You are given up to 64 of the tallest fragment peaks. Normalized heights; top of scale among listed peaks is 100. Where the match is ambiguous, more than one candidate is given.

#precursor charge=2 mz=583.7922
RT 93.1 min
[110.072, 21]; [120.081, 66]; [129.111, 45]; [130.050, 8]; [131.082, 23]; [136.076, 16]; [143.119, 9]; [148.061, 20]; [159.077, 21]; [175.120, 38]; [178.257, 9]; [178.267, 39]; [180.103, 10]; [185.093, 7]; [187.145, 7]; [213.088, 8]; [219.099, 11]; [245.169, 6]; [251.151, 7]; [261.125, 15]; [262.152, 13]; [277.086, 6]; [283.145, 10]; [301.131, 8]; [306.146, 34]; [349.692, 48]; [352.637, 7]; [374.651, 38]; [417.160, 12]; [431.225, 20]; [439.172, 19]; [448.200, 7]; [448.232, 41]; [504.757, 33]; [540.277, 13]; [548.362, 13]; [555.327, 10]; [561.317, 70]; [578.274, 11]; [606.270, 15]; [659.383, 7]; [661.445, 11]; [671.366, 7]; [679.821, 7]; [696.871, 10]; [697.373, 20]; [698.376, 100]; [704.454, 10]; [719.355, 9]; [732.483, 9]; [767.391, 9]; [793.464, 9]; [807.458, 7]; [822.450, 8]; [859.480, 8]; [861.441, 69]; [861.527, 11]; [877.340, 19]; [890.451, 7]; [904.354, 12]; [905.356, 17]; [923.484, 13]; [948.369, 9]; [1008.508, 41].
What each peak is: 698.376 is y5; 561.317 is y4; 861.441 is y6; 120.081 is Imm-F; 349.692 is y5^2+; 1008.508 is y7; 448.232 is y3; 175.120 is y1; 306.146 is b3; 504.757 is y7^2+; 131.082 is a2; 159.077 is b2; 110.072 is Imm-H; 431.225 is y6^2+; 136.076 is Imm-Y; 606.270 is b5; 262.152 is y2; 540.277 is y8^2+; 578.274 is a5; 719.355 is b6; 301.131 is internal YH; 448.200 is internal FYH; 251.151 is internal HL
Sequences that fit:
#1 SAFYHLWSR [secure]
Mods: none
Formula: C56H75N15O13
Calculated monoisotopic mass: 1165.5669 Da
Matched intensity: 58%
Cleavages seen: 8 of 8
From protein: Adenylate cyclase protein (cyaG1, Q2K3Y1)
Protein positions: 89-97
Species: Rhizobium etli
Residues the ladder does not order: none

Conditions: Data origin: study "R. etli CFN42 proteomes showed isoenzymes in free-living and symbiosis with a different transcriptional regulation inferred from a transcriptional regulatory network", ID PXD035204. The sample is from Rhizobium etli CFN 42. The protein sample was treated with trypsin for digestion. These are HCD spectra acquired on LTQ.